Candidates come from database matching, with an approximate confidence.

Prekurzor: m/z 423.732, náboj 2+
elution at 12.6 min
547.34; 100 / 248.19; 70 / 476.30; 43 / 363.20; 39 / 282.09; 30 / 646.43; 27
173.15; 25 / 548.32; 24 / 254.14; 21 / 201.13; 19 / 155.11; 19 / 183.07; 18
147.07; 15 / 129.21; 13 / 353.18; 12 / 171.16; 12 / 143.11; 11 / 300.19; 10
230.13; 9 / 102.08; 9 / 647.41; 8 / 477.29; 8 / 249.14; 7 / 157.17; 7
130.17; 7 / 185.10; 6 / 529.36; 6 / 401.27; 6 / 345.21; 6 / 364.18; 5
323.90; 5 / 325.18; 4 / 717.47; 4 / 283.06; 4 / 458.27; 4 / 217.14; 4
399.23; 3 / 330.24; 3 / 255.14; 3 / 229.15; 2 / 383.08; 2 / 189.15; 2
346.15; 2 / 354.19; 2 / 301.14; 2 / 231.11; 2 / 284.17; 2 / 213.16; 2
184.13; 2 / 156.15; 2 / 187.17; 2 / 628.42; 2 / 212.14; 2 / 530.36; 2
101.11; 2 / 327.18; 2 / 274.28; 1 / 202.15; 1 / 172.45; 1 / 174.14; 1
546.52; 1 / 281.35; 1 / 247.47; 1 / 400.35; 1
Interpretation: EAVALDTK 0.99
PTMs: none
Molecular formula: C36H63N9O14
Backbone bonds with an ion: 7 of 7
From protein: SLH domain-containing protein (Ccel_3398, B8I1Q1)
Precursor neutral mass: 845.449 Da
Residues the ladder does not order: none
Peak assignments:
  102.08 a1
  129.21 y1-H2O
  147.07 y1
  173.15 a2
  183.07 b2-H2O
  201.13 b2
  230.13 y2-H2O
  248.19 y2
  282.09 b3-H2O
  300.19 b3
  323.90 y6 2+
  345.21 y3-H2O
  353.18 b4-H2O
  354.19 b4-H2O iso1
  363.20 y3
  364.18 y3 iso1
  458.27 y4-H2O
  476.30 y4
  477.29 y4 iso1
  529.36 y5-H2O
  547.34 y5
  548.32 y5 iso1
  646.43 y6
  647.41 y6 iso1
  717.47 y7

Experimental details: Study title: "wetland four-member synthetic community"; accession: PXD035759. The sample: organism: Ruminiclostridium cellulolyticum + Desulfovibrio vulgaris + Methanospirillum hungatei + Methanosaeta concilii; strain: H10 + Hildenborough + JF-1 + GP6; material: cells (quad-culture cell pellet); medium: modified VM medium with 10 g/L cellulose. The proteins underwent trypsin digestion. Measured on LTQ Orbitrap Elite (HCD). The fragment scans are low resolution (about ±0.5 m/z).